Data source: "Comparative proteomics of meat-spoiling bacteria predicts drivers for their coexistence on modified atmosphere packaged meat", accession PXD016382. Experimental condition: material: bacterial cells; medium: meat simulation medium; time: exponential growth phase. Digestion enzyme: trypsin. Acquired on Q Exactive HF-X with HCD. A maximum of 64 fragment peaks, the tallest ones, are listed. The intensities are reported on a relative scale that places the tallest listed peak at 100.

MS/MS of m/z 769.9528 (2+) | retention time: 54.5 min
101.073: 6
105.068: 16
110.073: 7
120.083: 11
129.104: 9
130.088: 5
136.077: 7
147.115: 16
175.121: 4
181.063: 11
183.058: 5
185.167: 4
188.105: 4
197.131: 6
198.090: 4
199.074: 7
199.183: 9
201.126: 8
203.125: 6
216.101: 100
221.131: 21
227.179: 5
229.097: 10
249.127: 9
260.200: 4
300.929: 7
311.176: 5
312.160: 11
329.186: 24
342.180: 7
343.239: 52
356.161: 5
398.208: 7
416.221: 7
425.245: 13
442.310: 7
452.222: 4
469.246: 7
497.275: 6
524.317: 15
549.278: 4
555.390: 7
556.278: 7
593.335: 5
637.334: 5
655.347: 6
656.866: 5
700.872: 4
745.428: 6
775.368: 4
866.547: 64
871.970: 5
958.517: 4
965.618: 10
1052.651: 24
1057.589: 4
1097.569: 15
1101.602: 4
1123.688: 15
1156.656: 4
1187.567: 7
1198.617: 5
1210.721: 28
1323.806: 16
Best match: SQLSASVPVDLVPVK
Estimated confidence: 99%
Molecular formula: C69H119N17O22 | Error: +12.7 ppm | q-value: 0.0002 | Neutral mass: 1537.891 Da
Fragment ions: 101.073 is imm. Q | 129.104 is y1-H2O | 130.088 is y1-NH3 | 147.115 is y1 | 188.105 is a2 | 197.131 is int. VP | 198.090 is b2-H2O | 199.074 is b2-NH3 | 201.126 is int. LS | 216.101 is b2 | 311.176 is b3-H2O | 312.160 is b3-NH3 | 329.186 is b3 | 343.239 is y3 | 398.208 is b4-H2O | 416.221 is b4 | 425.245 is int. PVDL | 442.310 is y4 | 469.246 is b5-H2O | 524.317 is int. PVDLV | 555.390 is y5 | 556.278 is b6-H2O | 655.347 is b7-H2O | 866.547 is y8 | 965.618 is y9 | 1052.651 is y10 | 1123.688 is y11 | 1210.721 is y12 | 1323.806 is y13